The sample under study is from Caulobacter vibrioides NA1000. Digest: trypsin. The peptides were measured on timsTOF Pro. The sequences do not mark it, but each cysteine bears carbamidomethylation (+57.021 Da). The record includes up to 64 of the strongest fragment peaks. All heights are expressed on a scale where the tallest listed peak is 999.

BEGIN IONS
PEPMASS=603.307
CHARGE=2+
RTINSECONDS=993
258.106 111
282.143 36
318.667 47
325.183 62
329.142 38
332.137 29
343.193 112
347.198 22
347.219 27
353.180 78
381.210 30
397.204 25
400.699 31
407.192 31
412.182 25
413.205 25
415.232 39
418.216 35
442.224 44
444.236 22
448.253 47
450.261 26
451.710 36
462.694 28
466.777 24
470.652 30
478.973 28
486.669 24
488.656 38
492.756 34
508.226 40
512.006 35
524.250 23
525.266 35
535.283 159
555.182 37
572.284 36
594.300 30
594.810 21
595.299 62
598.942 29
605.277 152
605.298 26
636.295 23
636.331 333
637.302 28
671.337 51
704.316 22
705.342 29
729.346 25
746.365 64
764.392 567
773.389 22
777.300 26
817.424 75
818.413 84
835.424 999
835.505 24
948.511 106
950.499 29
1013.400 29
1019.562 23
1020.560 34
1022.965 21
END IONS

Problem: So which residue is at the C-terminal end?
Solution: Arginine, written R.

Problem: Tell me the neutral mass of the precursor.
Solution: From (m/z − 1.00728) × 2 we get 1204.599 Da.

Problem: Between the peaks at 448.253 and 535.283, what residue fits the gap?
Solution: The gap amounts to 87.030; the matching residue is serine (S) at residue mass 87.032.

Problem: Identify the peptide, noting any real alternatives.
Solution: ADAIAQTSTTAR, confident, 99%

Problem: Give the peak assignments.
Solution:
ion	m/z
b3	258.11
y6^2	318.67
y3	347.20
b4-H2O	353.18
y8^2	418.22
b5	442.22
y4	448.25
y5	535.28
parent-H2O^2	594.30
y6	636.33
b7	671.34
y7-H2O	746.37
y7	764.39
y8-H2O	817.42
y8-NH3	818.41
y8	835.42
y9	948.51
y10	1019.56

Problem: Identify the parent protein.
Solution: NADH-dependent flavin oxidoreductase (CCNA_03179, A0A0H3CAY7), residues 277 to 288.

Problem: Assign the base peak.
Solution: m/z 835.424 is due to y8, that is, the last 8 residues (AQTSTTAR), charge 1+.